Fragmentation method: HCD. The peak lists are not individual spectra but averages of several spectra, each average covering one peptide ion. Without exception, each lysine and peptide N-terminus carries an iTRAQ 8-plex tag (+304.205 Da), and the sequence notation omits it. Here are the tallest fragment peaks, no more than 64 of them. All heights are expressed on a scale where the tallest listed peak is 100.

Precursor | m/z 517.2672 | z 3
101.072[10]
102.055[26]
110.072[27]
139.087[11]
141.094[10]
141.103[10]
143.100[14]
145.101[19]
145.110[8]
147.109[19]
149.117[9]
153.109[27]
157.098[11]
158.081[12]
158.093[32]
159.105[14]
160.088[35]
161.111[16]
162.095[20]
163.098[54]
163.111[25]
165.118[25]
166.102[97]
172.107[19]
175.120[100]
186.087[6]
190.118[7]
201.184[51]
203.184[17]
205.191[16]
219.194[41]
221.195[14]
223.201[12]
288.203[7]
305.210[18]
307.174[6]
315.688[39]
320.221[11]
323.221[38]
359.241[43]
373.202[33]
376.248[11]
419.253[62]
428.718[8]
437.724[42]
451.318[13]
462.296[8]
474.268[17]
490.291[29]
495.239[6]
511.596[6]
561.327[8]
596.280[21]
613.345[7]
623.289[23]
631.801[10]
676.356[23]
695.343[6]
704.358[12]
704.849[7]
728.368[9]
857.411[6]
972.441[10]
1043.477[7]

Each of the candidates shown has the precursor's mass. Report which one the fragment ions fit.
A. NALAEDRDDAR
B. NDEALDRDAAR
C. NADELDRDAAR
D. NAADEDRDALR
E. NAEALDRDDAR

The answer is D. b and y ions matched in the spectrum: 3 for A, 3 for B, 4 for C, 14 for D and 3 for E.

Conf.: confident, 99%
Annotation:
- y1, 175.120
- b1, 419.253
- y3, 359.241
- y7++, 437.724
- y5++, 315.688
- y6++, 373.202
- y1-NH3, 158.093
- b2, 490.291
- immonium E, 102.055
- b9-NH3++, 623.289
- b4, 676.356
- b8++, 596.280
- intact tag, 305.210
- y4, 474.268
- b9++, 631.801
- y8-NH3, 972.441
- y6-NH3, 728.368
- a2, 462.296
- y7-H2O++, 428.718
- b3, 561.327
- y9-NH3, 1043.477
- y2, 288.203
- y5-NH3, 613.345
- y7-NH3, 857.411
- y8++, 495.239
- y5-NH3++, 307.174
- precursor-NH3+++, 511.596